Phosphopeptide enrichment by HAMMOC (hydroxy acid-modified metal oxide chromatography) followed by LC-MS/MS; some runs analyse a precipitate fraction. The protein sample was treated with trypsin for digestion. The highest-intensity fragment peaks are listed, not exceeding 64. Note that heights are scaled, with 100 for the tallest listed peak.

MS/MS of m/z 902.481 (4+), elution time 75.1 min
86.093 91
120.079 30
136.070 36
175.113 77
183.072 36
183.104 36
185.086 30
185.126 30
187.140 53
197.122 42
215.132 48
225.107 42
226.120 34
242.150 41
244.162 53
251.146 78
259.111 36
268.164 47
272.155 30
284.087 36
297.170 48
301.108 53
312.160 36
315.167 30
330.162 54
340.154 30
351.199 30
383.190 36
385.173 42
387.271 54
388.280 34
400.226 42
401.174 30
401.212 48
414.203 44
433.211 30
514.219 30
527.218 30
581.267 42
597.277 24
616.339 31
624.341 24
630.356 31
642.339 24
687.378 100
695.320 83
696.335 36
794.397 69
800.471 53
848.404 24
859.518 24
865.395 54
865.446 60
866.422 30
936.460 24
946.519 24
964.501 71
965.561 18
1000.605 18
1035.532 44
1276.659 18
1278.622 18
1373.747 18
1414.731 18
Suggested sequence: IHSQDNVAVALTDIAAGSVVTIDNDSVTLGQDIVR
Reliability: fairly high
Calculated monoisotopic mass: 3605.8537 Da
Cleavages seen: 13 of 34
Stretches of unproven order: I1-H2, S3-D5, L11-S26, V27-T28, Q31-D32, I33-V34
Fragment matches:
- y1 +R, 175.113
- y3 +IV, 387.271
- y5 +QD, 630.356
- y6 +G, 687.378
- y7 +L, 800.471
- y9 +VT, 1000.605
- b2 +IH, 251.146
- b5 +SQD, 581.267
- b6 +N, 695.320
- b7 +V, 794.397
- b8 +A, 865.395
- b8^2, 433.211
- b9 +V, 964.501
- b10 +A, 1035.532
- y13-17, 1414.731
- b4-17^2, 225.107
- b8-17, 848.404
- b12-18^2, 616.339
- a1, 86.093
- int. AVA, 242.150
- int. LTD-18, 312.160
- int. AGSV, 315.167
- int. LTD, 330.162
- int. LGQD, 414.203
- b6 13C, 696.335